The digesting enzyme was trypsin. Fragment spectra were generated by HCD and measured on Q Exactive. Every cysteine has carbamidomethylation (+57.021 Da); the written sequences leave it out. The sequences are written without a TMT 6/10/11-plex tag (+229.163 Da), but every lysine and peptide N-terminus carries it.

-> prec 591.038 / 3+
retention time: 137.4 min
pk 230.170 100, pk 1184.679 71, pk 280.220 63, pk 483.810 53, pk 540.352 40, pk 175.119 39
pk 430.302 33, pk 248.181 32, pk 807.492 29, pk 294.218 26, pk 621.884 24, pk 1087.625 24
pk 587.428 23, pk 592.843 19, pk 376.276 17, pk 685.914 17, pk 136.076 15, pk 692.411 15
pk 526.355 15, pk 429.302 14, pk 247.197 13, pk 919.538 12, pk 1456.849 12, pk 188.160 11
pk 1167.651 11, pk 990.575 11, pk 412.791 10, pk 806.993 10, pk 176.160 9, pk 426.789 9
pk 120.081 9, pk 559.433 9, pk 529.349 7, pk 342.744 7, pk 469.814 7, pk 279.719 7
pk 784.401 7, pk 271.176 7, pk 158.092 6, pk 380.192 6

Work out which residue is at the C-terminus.
Arginine, symbol R.

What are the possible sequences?
#1 KPPANLYQIIR (confidence 0.99)

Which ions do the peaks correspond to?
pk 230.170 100 [tag ion], pk 1184.679 71 [y10], pk 280.220 63 [unknown], pk 483.810 53 [b5 2+], pk 540.352 40 [b6 2+], pk 175.119 39 [y1]
pk 430.302 33 [unknown], pk 248.181 32 [unknown], pk 807.492 29 [unknown], pk 294.218 26 [b1 2+], pk 621.884 24 [b7 2+], pk 1087.625 24 [y9]
pk 587.428 23 [b1], pk 592.843 19 [y10 2+], pk 376.276 17 [unknown], pk 685.914 17 [b8 2+], pk 136.076 15 [immonium Y], pk 692.411 15 [y5]
pk 526.355 15 [unknown], pk 429.302 14 [unknown], pk 247.197 13 [unknown], pk 919.538 12 [y7], pk 1456.849 12 [unknown], pk 188.160 11 [unknown]
pk 1167.651 11 [y10-NH3], pk 990.575 11 [y8], pk 412.791 10 [unknown], pk 806.993 10 [unknown], pk 176.160 9 [unknown], pk 426.789 9 [b4 2+]
pk 120.081 9 [unknown], pk 559.433 9 [a1], pk 529.349 7 [y4], pk 342.744 7 [b2 2+], pk 469.814 7 [unknown], pk 279.719 7 [unknown]
pk 784.401 7 [unknown], pk 271.176 7 [y2-NH3], pk 158.092 6 [y1-NH3], pk 380.192 6 [int(PPAN)]

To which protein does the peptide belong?
Calpain-8 (CAPN8, A6NHC0), residues 219 to 229.

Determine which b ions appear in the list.
b1, b2, b4, b5, b6, b7 and b8.

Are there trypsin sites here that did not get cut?
Missed sites: 0.